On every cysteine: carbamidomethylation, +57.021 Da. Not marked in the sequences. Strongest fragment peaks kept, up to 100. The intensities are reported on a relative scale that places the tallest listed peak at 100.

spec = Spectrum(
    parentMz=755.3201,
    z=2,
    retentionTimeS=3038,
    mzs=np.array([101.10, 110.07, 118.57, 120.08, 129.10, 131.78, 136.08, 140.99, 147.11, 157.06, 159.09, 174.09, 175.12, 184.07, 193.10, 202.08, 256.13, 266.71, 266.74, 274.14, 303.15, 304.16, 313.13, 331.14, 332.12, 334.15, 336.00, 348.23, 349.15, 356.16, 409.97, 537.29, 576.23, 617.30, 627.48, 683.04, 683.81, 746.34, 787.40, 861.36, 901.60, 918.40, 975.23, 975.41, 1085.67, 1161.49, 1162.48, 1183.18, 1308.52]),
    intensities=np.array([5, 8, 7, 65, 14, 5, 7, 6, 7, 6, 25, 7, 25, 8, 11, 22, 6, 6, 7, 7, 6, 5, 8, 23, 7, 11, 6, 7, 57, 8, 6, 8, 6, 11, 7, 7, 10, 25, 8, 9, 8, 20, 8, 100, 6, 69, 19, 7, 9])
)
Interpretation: NSFWGGDEEQGQR, almost certain
PTMs: none | Monoisotopic mass: 1508.6280 Da | Error: -1.6 ppm | Share of listed intensity explained: 66% | Bond coverage: 8 of 12 | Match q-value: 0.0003 | Protein: Major facilitator superfamily (MFS) profile domain-containing protein (AXG93_4542s1250, A0A176W0K9) | Protein positions: 322-334 | Protein's organism: Marchantia polymorpha | Measured neutral mass: 1508.626 Da | Residues whose order the peaks leave open: N1-S2, E9-Q12
Explained peaks: imm F = 120.08, imm W = 159.09, a2 = 174.09, y1 = 175.12, b2-H2O = 184.07, b2 = 202.08, b3-H2O = 331.14, b3-NH3 = 332.12, int. FW = 334.15, b3 = 349.15, y5 = 617.30, y6 = 746.34, y7 = 861.36, y8 = 918.40, y9 = 975.41, y10 = 1161.49

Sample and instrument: The biological material was derived from Marchantia polymorpha. Proteolysis was carried out with trypsin. Instrument and fragmentation method: Q Exactive Plus, HCD.